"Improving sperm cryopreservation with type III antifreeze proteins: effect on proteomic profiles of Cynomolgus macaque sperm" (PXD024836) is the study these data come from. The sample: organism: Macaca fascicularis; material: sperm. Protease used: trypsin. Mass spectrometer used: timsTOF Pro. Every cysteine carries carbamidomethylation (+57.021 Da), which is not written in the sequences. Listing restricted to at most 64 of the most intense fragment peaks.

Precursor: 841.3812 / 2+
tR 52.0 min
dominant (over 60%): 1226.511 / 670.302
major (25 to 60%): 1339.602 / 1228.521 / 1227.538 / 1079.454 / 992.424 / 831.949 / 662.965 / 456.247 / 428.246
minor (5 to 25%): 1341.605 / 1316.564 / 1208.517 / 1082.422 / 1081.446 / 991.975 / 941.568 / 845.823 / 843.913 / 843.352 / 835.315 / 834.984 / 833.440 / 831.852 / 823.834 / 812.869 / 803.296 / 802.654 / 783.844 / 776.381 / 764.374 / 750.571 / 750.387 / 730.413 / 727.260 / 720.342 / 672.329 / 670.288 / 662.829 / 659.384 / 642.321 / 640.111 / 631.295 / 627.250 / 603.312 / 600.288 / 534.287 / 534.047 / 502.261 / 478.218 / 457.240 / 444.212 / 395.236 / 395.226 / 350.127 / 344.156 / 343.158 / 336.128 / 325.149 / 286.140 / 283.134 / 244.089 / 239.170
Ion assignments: 395.226 (y3), 992.424 (y8), 1079.454 (y9), 1226.511 (y10), 1339.602 (y11), 670.302 (y11++), 812.869 (y14++), 244.089 (b3), 343.158 (b4), 456.247 (b5), 603.312 (b6), 1208.517 (y10-H2O), 325.149 (b4-H2O), 672.329 (b7-H2O), 428.246 (a5)
Sequence: GDAVLFSDESEHFTK [99%]
Modifications: none; Molecular formula: C74H108N18O27; Error: -9.1 ppm; Matched intensity: 37%; Bond coverage: 7 of 14; Termini: one end was not made by the enzyme